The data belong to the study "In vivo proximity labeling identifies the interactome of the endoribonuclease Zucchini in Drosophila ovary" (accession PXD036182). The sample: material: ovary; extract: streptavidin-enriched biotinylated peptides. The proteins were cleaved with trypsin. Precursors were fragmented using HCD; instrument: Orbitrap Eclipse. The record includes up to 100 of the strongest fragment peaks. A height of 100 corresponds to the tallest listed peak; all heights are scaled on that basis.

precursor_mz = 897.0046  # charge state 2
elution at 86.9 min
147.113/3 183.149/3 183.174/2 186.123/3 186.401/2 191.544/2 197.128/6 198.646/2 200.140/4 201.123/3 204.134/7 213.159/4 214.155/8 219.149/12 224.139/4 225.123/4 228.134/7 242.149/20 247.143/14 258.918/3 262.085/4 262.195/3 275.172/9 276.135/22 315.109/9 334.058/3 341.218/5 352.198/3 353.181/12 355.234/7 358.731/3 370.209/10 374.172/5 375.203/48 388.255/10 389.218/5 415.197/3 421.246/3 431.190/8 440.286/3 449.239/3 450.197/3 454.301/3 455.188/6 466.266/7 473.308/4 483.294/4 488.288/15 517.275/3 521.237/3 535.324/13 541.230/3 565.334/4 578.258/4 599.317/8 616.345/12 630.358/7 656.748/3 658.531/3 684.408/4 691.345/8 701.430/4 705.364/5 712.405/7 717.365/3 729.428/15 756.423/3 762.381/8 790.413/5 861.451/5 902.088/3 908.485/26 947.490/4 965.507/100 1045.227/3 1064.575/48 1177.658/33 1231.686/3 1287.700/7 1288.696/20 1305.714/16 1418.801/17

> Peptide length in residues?
Residues: 16.

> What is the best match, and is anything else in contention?
VFQLQLVGPFEFLAGK [99%]

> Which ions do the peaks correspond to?
965.51 (y9), 375.20 (b3), 1064.58 (y10), 1177.66 (y11), 908.49 (y8), 276.14 (internal-FQ), 1288.70 (y12-NH3), 242.15 (internal-QL), 1418.80 (y13), 1305.71 (y12), 729.43 (b6), 488.29 (b4), 247.14 (b2), 535.32 (y5), 616.35 (b5), 219.15 (a2), 388.26 (y4), 370.21 (internal-QLQ), 275.17 (y3), 214.16 (internal-QL-CO), 599.32 (b5-NH3), 431.19 (internal-GPFE), 204.13 (y2), 712.41 (b6-NH3), 1287.70 (y12-H2O), 355.23 (internal-LQL), 374.17 (internal-PFE), 341.22 (internal-QLV), 389.22 (internal-FQL), 705.36 (internal-PFEFLA), 947.49 (y9-H2O), 213.16 (internal-LV), 483.29 (internal-QLQL), 701.43 (a6), 521.24 (internal-PFEF), 517.28 (internal-FQLQ), 454.30 (internal-LQLV), 147.11 (y1), 186.12 (y2-H2O)